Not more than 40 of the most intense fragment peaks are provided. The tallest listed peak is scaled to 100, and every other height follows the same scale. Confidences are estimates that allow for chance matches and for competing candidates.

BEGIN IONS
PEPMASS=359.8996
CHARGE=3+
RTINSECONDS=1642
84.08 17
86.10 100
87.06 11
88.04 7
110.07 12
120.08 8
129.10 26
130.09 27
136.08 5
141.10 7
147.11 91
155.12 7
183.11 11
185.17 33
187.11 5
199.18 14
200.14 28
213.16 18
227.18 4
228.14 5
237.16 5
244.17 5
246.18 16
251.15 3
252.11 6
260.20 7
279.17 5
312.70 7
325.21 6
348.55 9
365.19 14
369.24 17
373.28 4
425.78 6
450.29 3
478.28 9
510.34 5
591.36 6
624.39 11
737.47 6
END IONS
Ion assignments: [(147.11, "y1 +K"), (260.20, "y2 +I"), (373.28, "y3 +I"), (510.34, "y4 +H"), (624.39, "y5 +N"), (312.70, "y5^2"), (737.47, "y6 +L"), (369.24, "y6^2"), (425.78, "y7^2 +L"), (228.14, "b2 +NL"), (129.10, "y1-H2O"), (130.09, "y1-NH3"), (87.06, "a1"), (200.14, "a2"), (199.18, "int LL-CO"), (227.18, "int LL"), (251.15, "int HI"), (252.11, "int NH"), (365.19, "int LNH"), (478.28, "int LLNH"), (84.08, "K-NH3 immonium"), (86.10, "L/I immonium"), (110.07, "H immonium")]
Peptide call: NLLLNHIIK 99%
Elemental formula: C50H88N14O12; Calculated mass: 1076.6706 Da; Error: +5.9 ppm; Intensity explained: 73%; Bond coverage: 7 of 8; From protein: Transforming growth factor-beta-induced protein ig-h3 (TGFBI, F6UMQ4); Location: 433-441; Organism: Equus caballus; Precursor neutral mass: 1076.677 Da; Residues the ladder does not order: N1-L2

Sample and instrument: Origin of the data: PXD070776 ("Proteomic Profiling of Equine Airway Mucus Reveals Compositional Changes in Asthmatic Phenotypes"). Source organism: Equus caballus. The sample: material: airway mucus from bronchoalveolar lavage fluid; extract: Alcian Blue precipitated mucus pellet, FASP tryptic digest. Cleavage enzyme: trypsin. Mass spectrometer Q Exactive HF, fragmentation HCD.